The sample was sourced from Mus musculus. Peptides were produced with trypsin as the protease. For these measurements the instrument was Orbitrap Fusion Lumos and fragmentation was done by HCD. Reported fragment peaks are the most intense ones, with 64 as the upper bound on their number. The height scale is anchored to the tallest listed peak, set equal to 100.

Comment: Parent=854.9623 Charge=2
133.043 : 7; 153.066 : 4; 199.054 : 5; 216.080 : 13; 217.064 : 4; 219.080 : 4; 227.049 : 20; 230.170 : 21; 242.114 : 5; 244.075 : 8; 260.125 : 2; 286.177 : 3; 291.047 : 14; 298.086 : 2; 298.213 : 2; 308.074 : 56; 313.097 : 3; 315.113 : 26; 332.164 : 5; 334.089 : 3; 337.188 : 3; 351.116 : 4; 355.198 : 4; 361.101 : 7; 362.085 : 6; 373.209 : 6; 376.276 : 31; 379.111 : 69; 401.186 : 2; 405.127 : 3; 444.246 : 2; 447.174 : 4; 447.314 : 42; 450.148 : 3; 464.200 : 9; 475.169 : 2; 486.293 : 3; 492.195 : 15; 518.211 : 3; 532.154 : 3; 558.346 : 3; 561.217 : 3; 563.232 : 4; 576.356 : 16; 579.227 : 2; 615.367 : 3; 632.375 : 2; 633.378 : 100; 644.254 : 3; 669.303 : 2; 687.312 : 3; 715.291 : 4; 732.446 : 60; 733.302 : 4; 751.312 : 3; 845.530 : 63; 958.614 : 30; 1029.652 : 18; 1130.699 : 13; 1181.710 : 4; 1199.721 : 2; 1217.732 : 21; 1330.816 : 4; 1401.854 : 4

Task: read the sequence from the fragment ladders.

The precursor appears at m/z 854.9623 with charge 2+; its neutral mass is 1707.910 Da.

y ladder from the C-terminus, baseline water + proton = 19.018:
y1 376.276: +357.258 = K(+229.16)
y2 447.314: +71.038 = A
y3 576.356: +129.042 = E
y4 633.378: +57.022 = G
y5 732.446: +99.068 = V
y6 845.530: +113.084 = L/I
y7 958.614: +113.084 = L/I
y8 1029.652: +71.038 = A
y9 1130.699: +101.047 = T
y10 1217.732: +87.033 = S
y11 1330.816: +113.084 = L/I
y12 1401.854: +71.038 = A
Remainder from the last y ion to MH+: 307.06 = a gap, perhaps C(+57.02) + M(+15.99)

With a proton (1.007) as the starting point, the b ladder from the N-terminus reads:
b2 308.074: +307.067 = a gap, perhaps C(+57.02) + M(+15.99)
b3 379.111: +71.037 = A
b4 492.195: +113.084 = L/I
b5 579.227: +87.032 = S
b7 751.312: +172.085 = a gap, perhaps A + T

The steps fix [307.067]ALSTALLVGEAK[TMT6plex], where a mass stands for residues that they leave open. Leu and Ile weigh the same, so both are written L.

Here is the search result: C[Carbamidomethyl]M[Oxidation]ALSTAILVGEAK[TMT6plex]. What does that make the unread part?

C[Carbamidomethyl]M[Oxidation] weighs 307.066, for the gap of 307.067.
Total: 1707.910 Da calculated, 1707.910 Da from the precursor.

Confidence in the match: firm
Fragment ions: 633.378 = y4, 379.111 = b3, 845.530 = y6, 732.446 = y5, 308.074 = b2, 447.314 = y2, 376.276 = y1, 958.614 = y7, 315.113 = b3-64, 230.170 = intact tag, 1217.732 = y10, 1029.652 = y8, 576.356 = y3, 492.195 = b4, 1130.699 = y9, 464.200 = a4, 244.075 = b2-64, 361.101 = b3-18, 133.043 = a1, 373.209 = internal ALST, 332.164 = internal M[Oxidation]AL, 242.114 = internal STA-18, 733.302 = b7-18, 1330.816 = y11, 351.116 = a3, 219.080 = internal M[Oxidation]A, 1401.854 = y12, 615.367 = y4-18, 561.217 = b5-18, 558.346 = y3-18, 751.312 = b7, 286.177 = internal TAI, 687.312 = b7-64, 1199.721 = y10-18, 260.125 = internal STA, 298.213 = internal AIL, 579.227 = b5